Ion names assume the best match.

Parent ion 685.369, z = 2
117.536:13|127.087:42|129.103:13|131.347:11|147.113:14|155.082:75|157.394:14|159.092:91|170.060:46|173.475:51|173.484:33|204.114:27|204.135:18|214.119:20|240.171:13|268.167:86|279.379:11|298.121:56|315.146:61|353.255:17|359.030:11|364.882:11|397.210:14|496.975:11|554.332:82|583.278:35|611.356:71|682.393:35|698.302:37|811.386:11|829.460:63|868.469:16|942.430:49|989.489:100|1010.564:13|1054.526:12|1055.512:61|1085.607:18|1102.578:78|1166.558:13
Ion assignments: [(147.113, "y1 +K"), (204.135, "y2 +G"), (554.332, "y6"), (611.356, "y7 +G"), (682.393, "y8 +A"), (829.460, "y9 +F"), (989.489, "y10 +C(+57.02)"), (1102.578, "y11 +L"), (155.082, "b2 +GP"), (268.167, "b3 +I"), (129.103, "y1-H2O"), (127.087, "a2"), (240.171, "a3"), (214.119, "internal GVG")]
Ranked matches:
* GPILC(+57.02)FAGPPGVGK - high, 99%
Modifications: carbamidomethylation on C5; Calculated mass: 1368.7224 Da; Explained intensity: 49%; Cleavages seen: 9 of 13; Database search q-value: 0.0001; From protein: Lon protease (lon, A0A0H3A8D8); Protein's organism: Nitratidesulfovibrio vulgaris; Observed mass: 1368.723 Da; Residues the ladder does not order: G1-P2, P9-V12

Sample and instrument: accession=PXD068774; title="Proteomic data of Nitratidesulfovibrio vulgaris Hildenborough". Sample organism: Nitratidesulfovibrio vulgaris str. Hildenborough. Recorded for this sample: strain: Hildenborough DSM 644; material: whole cell pellet; treatment: no sulfamethoxazole; dose: 0 µM; medium: hydrogen, acetate, sulfate; time: day 31, late stationary phase; extract: tryptic digest of crude extract. Digestion protease: trypsin. Recorded with HCD fragmentation (instrument: Orbitrap Fusion).